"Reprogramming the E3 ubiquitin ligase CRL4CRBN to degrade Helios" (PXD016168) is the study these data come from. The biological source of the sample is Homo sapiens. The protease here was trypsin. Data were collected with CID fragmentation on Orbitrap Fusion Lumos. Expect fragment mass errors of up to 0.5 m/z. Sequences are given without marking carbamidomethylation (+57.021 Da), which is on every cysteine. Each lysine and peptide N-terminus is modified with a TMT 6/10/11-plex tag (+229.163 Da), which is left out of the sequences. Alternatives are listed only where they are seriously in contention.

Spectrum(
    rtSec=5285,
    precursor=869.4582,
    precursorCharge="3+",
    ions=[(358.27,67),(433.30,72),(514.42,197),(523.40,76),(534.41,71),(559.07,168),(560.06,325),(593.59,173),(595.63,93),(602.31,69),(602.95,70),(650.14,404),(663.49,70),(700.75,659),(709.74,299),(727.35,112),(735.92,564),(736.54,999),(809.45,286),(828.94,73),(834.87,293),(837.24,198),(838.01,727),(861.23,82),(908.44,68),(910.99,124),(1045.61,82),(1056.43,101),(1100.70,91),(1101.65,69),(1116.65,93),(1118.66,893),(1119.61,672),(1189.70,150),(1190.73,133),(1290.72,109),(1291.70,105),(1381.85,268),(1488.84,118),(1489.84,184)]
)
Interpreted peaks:
y2 +GK: 433.30
y3 +T: 534.41
y4 +E: 663.49
y8: 1118.66
y8++: 560.06
y9 +A: 1189.70
y9++: 595.63
y10 +T: 1290.72
b8: 1045.61
b8++: 523.40
b9 +A: 1116.65
b9++: 559.07
b10++ +S: 602.31
b12++ +LT: 709.74
b13 +A: 1488.84
b16++ +PQT: 908.44
y1-H2O: 358.27
y8-H2O: 1100.70
b10-H2O++: 593.59
b11-H2O++: 650.14
b12-H2O++: 700.75
b13-H2O++: 735.92
y8 M+1: 1119.61
y9 M+1: 1190.73
y10 M+1: 1291.70
Plausible peptides:
1. SVAEDQSVASLTAPQTEETGK - highly likely, 90%
Mods: only the fixed ones
Chemical formula: C104[13C]8H186N26[15N]2O42
Monoisotopic mass: 2605.3489 Da
Mass error: +1.5 ppm
Intensity explained: 60%
Bonds covered: 10 of 20
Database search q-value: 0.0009
From protein: Microtubule-associated protein 1A (MAP1A, P78559)
Location: 844-864